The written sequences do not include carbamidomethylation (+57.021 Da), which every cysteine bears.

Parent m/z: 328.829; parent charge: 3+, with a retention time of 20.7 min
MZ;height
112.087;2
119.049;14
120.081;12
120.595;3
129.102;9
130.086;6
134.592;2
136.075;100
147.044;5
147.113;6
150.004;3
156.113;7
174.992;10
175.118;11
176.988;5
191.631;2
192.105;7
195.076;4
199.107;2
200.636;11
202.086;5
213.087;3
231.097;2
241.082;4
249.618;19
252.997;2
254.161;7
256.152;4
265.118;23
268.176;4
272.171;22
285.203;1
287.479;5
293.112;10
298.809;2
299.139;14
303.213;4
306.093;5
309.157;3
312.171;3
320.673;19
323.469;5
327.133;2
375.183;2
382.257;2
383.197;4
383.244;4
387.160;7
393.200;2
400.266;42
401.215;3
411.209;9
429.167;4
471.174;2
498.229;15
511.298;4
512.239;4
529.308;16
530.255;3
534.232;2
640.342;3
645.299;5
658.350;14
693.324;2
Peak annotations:
mz,ion
147.113,y1+
303.213,y2+
400.266,y3+
200.636,y3++
529.308,y4+
658.350,y5+
411.209,y6++
327.133,b2+
129.102,y1-H2O+
130.086,y1-NH3+
285.203,y2-H2O+
382.257,y3-H2O+
511.298,y4-H2O+
256.152,y4-H2O++
640.342,y5-H2O+
320.673,y5-H2O++
299.139,a2+
254.161,int(PR)
265.118,int(YE-CO)
293.112,int(YE)
112.087,imm R-NH3
136.075,imm Y
First choice: YYEEPRK
Confidence: 0.99
Other contenders: none
Backbone bonds with an ion: 6 of 6
Precursor neutral mass: 983.465 Da
Order not fixed by the main ion series: none

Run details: Organism: Homo sapiens. The digestion used trypsin. The technique used to fragment the peptides was HCD.